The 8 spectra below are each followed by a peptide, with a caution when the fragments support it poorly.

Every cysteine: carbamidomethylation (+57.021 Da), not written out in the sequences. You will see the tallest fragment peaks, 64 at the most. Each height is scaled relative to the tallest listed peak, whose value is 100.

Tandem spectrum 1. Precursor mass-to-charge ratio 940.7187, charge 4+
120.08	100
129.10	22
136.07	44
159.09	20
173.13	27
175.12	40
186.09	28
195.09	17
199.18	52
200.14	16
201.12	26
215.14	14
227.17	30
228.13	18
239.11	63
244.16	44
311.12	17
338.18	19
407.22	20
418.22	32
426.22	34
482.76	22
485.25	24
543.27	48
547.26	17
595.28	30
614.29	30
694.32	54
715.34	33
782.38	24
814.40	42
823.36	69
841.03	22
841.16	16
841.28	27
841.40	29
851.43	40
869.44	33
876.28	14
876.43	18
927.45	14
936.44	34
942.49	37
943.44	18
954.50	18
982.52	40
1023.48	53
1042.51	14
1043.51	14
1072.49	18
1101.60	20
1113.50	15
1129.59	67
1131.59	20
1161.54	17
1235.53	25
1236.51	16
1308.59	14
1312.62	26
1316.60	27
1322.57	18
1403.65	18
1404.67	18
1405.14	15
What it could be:
#1 LIMEQVYLHYYENSIHFSAIDGISLEFEGWR | 90%
Organism: Vibrio cholerae | Order not fixed by the main ion series: M3-G22, G29-W30
Marked peaks: y1 (175.12), y3 (418.22), y4 (547.26), y5 (694.32), y6 (823.36), y7 (936.44), y8 (1023.48), b2 (227.17), b22^2 (1312.62), y12-17 (1404.67), y22-17^2 (1308.59), b19-17^2 (1161.54), b24-18^2 (1403.65), a2 (199.18), int SIH (338.18), int SIHF (485.25), immonium F (120.08), immonium Y (136.07), immonium W (159.09)

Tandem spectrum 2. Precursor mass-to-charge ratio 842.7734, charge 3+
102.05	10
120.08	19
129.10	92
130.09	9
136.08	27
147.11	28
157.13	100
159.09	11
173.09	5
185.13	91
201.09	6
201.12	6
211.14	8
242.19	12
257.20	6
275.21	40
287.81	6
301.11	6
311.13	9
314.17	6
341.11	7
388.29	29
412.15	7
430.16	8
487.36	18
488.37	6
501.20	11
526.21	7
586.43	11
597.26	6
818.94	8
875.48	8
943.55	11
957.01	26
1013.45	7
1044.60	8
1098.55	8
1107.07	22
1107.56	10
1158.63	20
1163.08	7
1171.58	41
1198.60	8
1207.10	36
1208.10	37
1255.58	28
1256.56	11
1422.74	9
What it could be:
#1 IAEDNAYITIELNTNNEVVIKK plus a sodium ion in place of a proton (+21.982 Da), site not determined | 90%
Organism: Vibrio cholerae
Marked peaks: y1 (147.11), y2 (275.21), y3 (388.29), y4 (487.36), y5 (586.43), y8 (943.55), y9 (1044.60), y10 (1158.63), y12 (1422.74), y14^2 (818.94), y15^2 (875.48), y16^2 (957.01), y19^2 (1107.07), y20^2 (1171.58), y21^2 (1207.10), b2 (185.13), b3 (314.17), b11 (1255.58), y1-18 (129.10), y1-17 (130.09), y2-18 (257.20), y19-17^2 (1098.55), y20-17^2 (1163.08), y21-17^2 (1198.60), b5-17 (526.21), b6-17 (597.26), a2 (157.13), int AE-28 (173.09), int AE (201.09), int IK (242.19), int DNA (301.11), int AEDN (430.16), immonium E (102.05), immonium Y (136.08)

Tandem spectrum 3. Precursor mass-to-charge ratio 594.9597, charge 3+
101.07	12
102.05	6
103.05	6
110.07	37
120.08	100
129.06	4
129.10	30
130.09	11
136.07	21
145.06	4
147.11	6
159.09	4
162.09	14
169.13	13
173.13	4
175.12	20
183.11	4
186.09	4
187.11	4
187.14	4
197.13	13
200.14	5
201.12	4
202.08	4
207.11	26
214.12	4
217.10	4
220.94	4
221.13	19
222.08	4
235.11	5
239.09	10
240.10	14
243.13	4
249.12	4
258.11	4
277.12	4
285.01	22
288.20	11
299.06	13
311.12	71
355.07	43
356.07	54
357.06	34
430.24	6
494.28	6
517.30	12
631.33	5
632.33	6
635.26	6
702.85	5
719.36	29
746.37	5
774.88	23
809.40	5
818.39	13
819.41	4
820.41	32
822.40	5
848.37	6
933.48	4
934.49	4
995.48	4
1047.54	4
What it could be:
#1 TFEQEVNITSDQTIR isolated at M+2 | 70%
#2 TFEQEVN[+0.9840]ITSDQTIR isolated at M+1 | 15%
Organism: Vibrio cholerae
Marked peaks, taking the likeliest candidate: y1 (175.12), y2 (288.20), y4 (517.30), y5 (632.33), y6 (719.36), y7 (820.41), y8 (933.48), y9 (1047.54), b2 (249.12), b5 (635.26), b7 (848.37), a2 (221.13), immonium Q (101.07), immonium E (102.05), immonium F (120.08), y8 M+1 (934.49)

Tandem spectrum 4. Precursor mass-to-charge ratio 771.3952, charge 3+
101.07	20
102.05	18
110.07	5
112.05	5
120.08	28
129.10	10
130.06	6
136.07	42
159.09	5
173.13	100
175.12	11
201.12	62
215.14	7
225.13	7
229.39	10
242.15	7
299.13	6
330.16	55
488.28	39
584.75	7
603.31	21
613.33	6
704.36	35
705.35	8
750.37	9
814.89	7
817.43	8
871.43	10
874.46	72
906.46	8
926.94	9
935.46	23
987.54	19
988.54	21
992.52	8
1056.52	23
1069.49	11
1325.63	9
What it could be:
#1 SLEIQLEAYQQLGLTDAIER and a sodium ion in place of a proton (+21.982 Da), position not fixed by the fragments | 90%
Organism: Vibrio cholerae
Marked peaks: y1 (175.12), y4 (488.28), y5 (603.31), y6 (704.36), y7 (817.43), y8 (874.46), y9 (987.54), y14^2 (814.89), y15^2 (871.43), y16^2 (935.46), y18^2 (1056.52), b2 (201.12), b3 (330.16), b8 (906.46), b11 (1325.63), y11-18^2 (613.33), y16-17^2 (926.94), a2 (173.13), int LT (215.14), int IQ (242.15), immonium Q (101.07), immonium E (102.05), immonium Y (136.07), y9 M+1 (988.54)

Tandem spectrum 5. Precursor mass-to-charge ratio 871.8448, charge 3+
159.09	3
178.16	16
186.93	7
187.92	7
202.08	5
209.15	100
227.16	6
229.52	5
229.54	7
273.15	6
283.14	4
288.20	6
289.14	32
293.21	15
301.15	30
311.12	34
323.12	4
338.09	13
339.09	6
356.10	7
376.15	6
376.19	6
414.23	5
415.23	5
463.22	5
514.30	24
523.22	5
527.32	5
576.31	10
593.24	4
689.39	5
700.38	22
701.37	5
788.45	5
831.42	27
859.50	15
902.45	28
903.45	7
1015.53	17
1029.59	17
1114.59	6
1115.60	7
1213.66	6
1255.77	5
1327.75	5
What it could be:
#1 NSVLLFISSILVIVVIAMWPEIR isolated at M+1 | 99%
Organism: Vibrio cholerae | Order not fixed by the main ion series: N1-S2, F6-I13, P20-E21, I22-R23
Marked peaks: y2 (288.20), y4 (514.30), y5 (700.38), y6 (831.42), y7 (902.45), y8 (1015.53), y9 (1114.59), y10 (1213.66), b2 (202.08), b3 (301.15), b4 (414.23), b5 (527.32), b3-18 (283.14), a3 (273.15), immonium W (159.09), y9 M+1 (1115.60)

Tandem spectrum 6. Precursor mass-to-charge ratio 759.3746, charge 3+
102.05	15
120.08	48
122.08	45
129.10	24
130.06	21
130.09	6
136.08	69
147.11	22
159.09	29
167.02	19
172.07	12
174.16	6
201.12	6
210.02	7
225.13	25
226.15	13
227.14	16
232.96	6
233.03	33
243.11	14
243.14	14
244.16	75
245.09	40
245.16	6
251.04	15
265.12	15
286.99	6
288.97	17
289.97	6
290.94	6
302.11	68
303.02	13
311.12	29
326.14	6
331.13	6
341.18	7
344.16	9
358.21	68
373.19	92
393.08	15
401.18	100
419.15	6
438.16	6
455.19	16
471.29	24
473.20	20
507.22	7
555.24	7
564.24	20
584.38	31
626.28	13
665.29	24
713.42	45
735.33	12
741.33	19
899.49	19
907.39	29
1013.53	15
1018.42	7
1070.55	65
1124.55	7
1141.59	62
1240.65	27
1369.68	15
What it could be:
#1 FN[-17.0265]GVYTGNAEVAGNWELLNPK | 75%
Marked peaks: y1 (147.11), y2 (244.16), y3 (358.21), y4 (471.29), y5 (584.38), y6 (713.42), y7 (899.49), y8 (1013.53), y9 (1070.55), y10 (1141.59), y11 (1240.65), y12 (1369.68), b2 (245.09), b3 (302.11), b4 (401.18), b5 (564.24), b6 (665.29), b9 (907.39), y1-18 (129.10), y1-17 (130.09), y2-18 (226.15), y3-17 (341.18), y10-17 (1124.55), b10-18 (1018.42), a4 (373.19), int GN (172.07), int GNA (243.11), int YT (265.12), int TGNA (344.16), immonium E (102.05), immonium F (120.08), immonium Y (136.08), immonium W (159.09)

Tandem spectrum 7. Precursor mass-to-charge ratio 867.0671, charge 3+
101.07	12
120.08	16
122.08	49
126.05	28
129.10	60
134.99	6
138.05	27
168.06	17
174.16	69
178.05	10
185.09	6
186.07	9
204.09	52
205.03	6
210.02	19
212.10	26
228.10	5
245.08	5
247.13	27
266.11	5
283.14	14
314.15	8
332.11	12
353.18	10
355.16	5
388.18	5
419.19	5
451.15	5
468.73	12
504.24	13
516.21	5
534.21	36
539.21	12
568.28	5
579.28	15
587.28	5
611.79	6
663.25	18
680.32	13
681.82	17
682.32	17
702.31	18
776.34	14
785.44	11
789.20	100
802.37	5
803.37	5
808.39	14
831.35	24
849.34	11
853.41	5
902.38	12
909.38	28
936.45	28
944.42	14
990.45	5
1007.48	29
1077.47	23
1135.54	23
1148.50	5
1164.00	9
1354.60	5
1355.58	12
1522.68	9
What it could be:
#1 NPAPQATQQAQSTGAAPAPSFSDELD | 90%
Organism: Vibrio cholerae | Order not fixed by the main ion series: N1-P2, P4-A6, S12-A15, P17-A18, P19-E24, L25-D26
Marked peaks: y2 (247.13), y8 (909.38), y10 (1077.47), y11 (1148.50), b2 (212.10), b3 (283.14), b6 (579.28), b7 (680.32), b8 (808.39), b9 (936.45), b10 (1007.48), b11 (1135.54), b3-17 (266.11), b10-17 (990.45), int SDE (332.11), int PAPS (353.18), int AQST (388.18), int PSFS (419.19), int PSFSD (534.21), int PAPSFS (587.28), int PSFSDE (663.25), immonium Q (101.07), immonium F (120.08)

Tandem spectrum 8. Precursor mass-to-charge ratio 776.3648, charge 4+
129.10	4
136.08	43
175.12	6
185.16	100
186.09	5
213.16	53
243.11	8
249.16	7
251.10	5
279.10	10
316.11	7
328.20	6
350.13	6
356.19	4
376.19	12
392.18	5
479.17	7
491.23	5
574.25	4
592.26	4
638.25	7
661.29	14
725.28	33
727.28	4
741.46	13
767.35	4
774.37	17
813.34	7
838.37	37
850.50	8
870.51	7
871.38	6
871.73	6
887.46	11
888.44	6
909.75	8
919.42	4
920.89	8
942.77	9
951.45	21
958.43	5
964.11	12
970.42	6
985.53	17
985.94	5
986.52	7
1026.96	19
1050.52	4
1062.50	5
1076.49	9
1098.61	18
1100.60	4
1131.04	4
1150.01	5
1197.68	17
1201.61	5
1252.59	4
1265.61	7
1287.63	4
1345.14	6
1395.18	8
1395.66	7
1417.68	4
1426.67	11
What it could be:
#1 VLYDAEISQIHQSVTDTNVILSM[+15.9949]DNSR + a calcium ion in place of two protons (+37.947 Da) (site open) | 90%
Organism: Homo sapiens
Marked peaks: y1 (175.12), y3 (376.19), y4 (491.23), y5 (638.25), y6 (725.28), y7 (838.37), y8 (951.45), y9 (1050.52), y11 (1265.61), y20^2 (1131.04), y23^2 (1287.63), y24^3 (909.75), y25^3 (964.11), b2 (213.16), b16^2 (919.42), b18^2 (1026.96), b19^2 (1076.49), y5-64 (574.25), y6-64 (661.29), y7-64 (774.37), y8-64 (887.46), y11-64 (1201.61), y13-64 (1417.68), y17-17^2 (958.43), a2 (185.16), immonium Y (136.08)

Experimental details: Organism(s): Vibrio cholerae O1 biovar El Tor str. N16961. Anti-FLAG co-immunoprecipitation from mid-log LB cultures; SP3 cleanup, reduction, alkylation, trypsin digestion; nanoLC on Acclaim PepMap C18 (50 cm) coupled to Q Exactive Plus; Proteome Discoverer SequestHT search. The peptides result from digestion with trypsin. For these measurements the instrument was Q Exactive Plus and fragmentation was done by HCD.